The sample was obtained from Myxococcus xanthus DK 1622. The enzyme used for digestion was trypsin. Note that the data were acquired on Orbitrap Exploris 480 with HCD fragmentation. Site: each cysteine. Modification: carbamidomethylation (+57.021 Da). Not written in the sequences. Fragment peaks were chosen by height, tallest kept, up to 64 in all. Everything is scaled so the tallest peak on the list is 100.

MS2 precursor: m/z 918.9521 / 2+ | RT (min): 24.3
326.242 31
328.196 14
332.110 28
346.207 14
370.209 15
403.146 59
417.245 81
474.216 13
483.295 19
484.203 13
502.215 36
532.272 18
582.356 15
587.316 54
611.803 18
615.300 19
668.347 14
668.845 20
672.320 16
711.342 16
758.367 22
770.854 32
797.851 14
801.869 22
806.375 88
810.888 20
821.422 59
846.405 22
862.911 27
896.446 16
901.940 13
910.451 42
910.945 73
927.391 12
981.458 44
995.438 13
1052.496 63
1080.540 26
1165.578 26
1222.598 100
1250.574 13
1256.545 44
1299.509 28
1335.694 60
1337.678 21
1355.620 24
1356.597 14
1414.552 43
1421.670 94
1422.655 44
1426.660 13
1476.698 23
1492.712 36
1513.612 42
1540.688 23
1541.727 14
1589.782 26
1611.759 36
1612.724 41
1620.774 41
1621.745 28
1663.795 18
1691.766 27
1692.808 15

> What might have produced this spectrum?
SEDAVLGLACPHPLSDR
Estimated probability: 99%

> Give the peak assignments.
1222.598 -> y11, 1052.496 -> y9, 1335.694 -> y12, 821.422 -> y7, 403.146 -> b4, 587.316 -> y5, 981.458 -> y8, 502.215 -> b5, 332.110 -> b3, 1165.578 -> y10, 668.845 -> y12^2+i, 615.300 -> b6, 611.803 -> y11^2, 672.320 -> b7, 668.347 -> y12^2, 1250.574 -> b12, 474.216 -> a5, 484.203 -> b5-H2O
Looks chimeric with: ILVVDDEQDNCDYLK, 2+, precursor 919.93. Ions: 326.242 -> b3, 927.391 -> y7, 1299.509 -> y10, 1414.552 -> y11, 1513.612 -> y12